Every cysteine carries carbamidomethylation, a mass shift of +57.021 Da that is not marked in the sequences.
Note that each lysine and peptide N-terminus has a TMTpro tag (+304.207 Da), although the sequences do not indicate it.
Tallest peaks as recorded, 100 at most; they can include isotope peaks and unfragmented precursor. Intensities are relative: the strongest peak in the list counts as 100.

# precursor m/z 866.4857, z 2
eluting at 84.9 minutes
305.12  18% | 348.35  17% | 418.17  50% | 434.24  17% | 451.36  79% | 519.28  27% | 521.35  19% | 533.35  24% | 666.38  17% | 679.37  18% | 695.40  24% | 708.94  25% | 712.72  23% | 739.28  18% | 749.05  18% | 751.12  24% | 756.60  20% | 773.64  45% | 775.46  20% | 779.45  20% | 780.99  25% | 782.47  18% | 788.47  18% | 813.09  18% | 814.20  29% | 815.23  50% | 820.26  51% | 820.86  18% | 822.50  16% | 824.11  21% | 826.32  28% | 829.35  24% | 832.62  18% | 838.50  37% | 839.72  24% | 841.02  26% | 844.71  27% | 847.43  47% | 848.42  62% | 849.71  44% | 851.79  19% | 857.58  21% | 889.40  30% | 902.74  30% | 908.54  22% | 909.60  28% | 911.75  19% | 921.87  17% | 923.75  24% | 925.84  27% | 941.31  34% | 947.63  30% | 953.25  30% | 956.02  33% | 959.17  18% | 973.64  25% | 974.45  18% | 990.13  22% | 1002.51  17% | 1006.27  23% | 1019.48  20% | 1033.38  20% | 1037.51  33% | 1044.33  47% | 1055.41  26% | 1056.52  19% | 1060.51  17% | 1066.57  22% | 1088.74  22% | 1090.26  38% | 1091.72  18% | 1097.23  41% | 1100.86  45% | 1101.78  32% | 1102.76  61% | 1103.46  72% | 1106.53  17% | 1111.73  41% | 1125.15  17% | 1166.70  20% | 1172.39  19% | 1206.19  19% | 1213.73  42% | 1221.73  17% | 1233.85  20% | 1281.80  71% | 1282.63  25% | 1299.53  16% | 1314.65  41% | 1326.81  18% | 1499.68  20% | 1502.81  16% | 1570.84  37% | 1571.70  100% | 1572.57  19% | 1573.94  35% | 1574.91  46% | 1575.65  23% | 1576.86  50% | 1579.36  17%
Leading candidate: LTFLEEEDK - near certain
Calculated mass: 1730.9588 Da
Bond coverage: 8 of 8
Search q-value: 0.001
Marked peaks: 418.17 -> b1; 434.24 -> y1-NH3; 451.36 -> y1; 519.28 -> b2; 666.38 -> b3; 695.40 -> y3; 779.45 -> b4; 857.58 -> parent-H2O++; 908.54 -> b5; 953.25 -> y5; 1037.51 -> b6; 1066.57 -> y6; 1166.70 -> b7; 1213.73 -> y7; 1281.80 -> b8; 1282.63 -> b8 isotope; 1314.65 -> y8

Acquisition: The sample material stems from Mus musculus. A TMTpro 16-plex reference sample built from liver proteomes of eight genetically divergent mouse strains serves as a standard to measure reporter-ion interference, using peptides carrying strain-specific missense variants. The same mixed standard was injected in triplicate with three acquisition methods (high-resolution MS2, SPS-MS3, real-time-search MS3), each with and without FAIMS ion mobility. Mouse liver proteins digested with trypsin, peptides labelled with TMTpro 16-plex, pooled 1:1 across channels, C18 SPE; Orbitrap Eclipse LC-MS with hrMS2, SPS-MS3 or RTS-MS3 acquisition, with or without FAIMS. Conditions of this sample: material: liver; mixed channels: liver from 8 mouse strains (129S1/SvImJ, A/J, C57BL/6J, CAST/EiJ, NOD/ShiLtJ, NZO/HlLtJ, PWK/PhJ, WSB/EiJ). Proteins were subjected to digestion with trypsin. Instrument: Orbitrap Eclipse (fragmentation by CID). Fragment m/z values are accurate only to about 0.5.